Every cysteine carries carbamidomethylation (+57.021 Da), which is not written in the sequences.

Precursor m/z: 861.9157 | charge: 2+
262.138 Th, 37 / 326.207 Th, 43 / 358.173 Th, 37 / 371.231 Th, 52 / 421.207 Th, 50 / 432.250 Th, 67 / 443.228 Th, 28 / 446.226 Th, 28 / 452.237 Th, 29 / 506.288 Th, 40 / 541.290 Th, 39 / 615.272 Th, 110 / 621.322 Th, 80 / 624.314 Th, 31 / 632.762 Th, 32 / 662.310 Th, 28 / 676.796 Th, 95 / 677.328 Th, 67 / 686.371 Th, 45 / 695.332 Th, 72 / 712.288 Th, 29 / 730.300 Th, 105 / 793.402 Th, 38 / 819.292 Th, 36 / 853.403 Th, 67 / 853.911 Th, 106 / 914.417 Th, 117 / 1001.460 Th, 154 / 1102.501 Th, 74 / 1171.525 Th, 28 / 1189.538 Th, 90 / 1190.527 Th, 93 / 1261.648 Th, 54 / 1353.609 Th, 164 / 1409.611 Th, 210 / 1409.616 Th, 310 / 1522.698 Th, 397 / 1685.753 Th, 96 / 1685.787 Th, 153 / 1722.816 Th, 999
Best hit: SLLGYSTSALDHTDDK
Posterior probability: 0.99
Not ruled out: none close
PTMs: none | Formula: C73H115N19O29 | Theoretical neutral mass: 1721.8108 Da | Intensity explained: 67% | Bonds covered: 10 of 15 | Source protein: C3/C5 convertase (nudt8, A0A673ZXK2) | Neutral mass: 1721.817 Da
Marked peaks:
262.138 Th, 37 "y(2)" / 326.207 Th, 43 "?" / 358.173 Th, 37 "?" / 371.231 Th, 52 "b(4)" / 421.207 Th, 50 "internal LGYS" / 432.250 Th, 67 "?" / 443.228 Th, 28 "?" / 446.226 Th, 28 "?" / 452.237 Th, 29 "?" / 506.288 Th, 40 "?" / 541.290 Th, 39 "?" / 615.272 Th, 110 "y(5)" / 621.322 Th, 80 "b(6)" / 624.314 Th, 31 "?" / 632.762 Th, 32 "?" / 662.310 Th, 28 "?" / 676.796 Th, 95 "y(12)^2" / 677.328 Th, 67 "?" / 686.371 Th, 45 "?" / 695.332 Th, 72 "?" / 712.288 Th, 29 "y(6)-H2O" / 730.300 Th, 105 "y(6)" / 793.402 Th, 38 "?" / 819.292 Th, 36 "?" / 853.403 Th, 67 "precursor-NH3^2" / 853.911 Th, 106 "precursor-NH3^2 M+1" / 914.417 Th, 117 "y(8)" / 1001.460 Th, 154 "y(9)" / 1102.501 Th, 74 "y(10)" / 1171.525 Th, 28 "y(11)-H2O" / 1189.538 Th, 90 "y(11)" / 1190.527 Th, 93 "?" / 1261.648 Th, 54 "?" / 1353.609 Th, 164 "?" / 1409.611 Th, 210 "?" / 1409.616 Th, 310 "y(13)" / 1522.698 Th, 397 "y(14)" / 1685.753 Th, 96 "?" / 1685.787 Th, 153 "?" / 1722.816 Th, 999 "precursor"

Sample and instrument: Protein cleavage by trypsin. The data come from timsTOF Pro.